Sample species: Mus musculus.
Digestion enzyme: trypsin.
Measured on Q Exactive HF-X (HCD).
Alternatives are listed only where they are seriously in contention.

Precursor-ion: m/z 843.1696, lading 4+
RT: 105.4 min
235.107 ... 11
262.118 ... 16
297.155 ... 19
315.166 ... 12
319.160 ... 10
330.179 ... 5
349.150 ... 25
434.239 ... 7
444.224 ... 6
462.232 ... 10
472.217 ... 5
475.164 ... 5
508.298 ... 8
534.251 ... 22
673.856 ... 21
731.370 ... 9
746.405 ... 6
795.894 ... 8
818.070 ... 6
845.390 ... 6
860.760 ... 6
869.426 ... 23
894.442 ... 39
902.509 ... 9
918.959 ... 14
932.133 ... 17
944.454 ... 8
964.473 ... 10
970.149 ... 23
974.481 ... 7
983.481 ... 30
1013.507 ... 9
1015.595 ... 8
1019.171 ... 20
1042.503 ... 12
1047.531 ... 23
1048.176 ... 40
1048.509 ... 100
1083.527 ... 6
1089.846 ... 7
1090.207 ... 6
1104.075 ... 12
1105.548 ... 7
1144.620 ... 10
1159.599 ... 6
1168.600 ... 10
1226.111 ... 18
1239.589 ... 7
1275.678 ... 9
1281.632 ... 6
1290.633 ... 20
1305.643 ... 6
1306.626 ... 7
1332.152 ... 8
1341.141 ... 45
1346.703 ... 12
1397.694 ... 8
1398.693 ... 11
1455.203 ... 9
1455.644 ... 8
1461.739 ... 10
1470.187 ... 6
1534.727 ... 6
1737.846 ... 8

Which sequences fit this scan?
NLSFNITEDELKEVFEDAMEIRLVSQDGK
Assignment confidence: near certain
Could also be: -

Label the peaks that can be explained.
ion	m/z
SF internal	235.11
FN internal	262.12
b3-H2O	297.16
b3	315.17
y3	319.16
SFN internal	349.15
a4	434.24
b4-H2O	444.22
b4	462.23
TEDE internal	475.16
y9^2	508.30
y5	534.25
y12^2	673.86
y13^2	731.37
y7	746.41
y14^2	795.89
y22^3	860.76
y15^2	869.43
y23^3	894.44
y8	902.51
y16^2	918.96
y24^3	932.13
y25^3	970.15
y17-H2O^2	974.48
y17^2	983.48
y9	1015.60
y26^3	1019.17
y18^2	1047.53
y27^3	1048.18
y27^3+i	1048.51
y19^2	1104.08
y10	1144.62
y20-H2O^2	1159.60
y20^2	1168.60
y21^2	1226.11
y11	1275.68
y22-H2O^2	1281.63
y22^2	1290.63
y23-H2O^2	1332.15
y23^2	1341.14
y12	1346.70
y24^2	1397.69
y13	1461.74
y15	1737.85

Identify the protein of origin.
Nucleolin (Ncl, P09405), residues 401 to 429.

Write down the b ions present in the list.
b3 and b4.

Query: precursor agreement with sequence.
Calculated m/z 843.1684 implies an error of +1.4 ppm.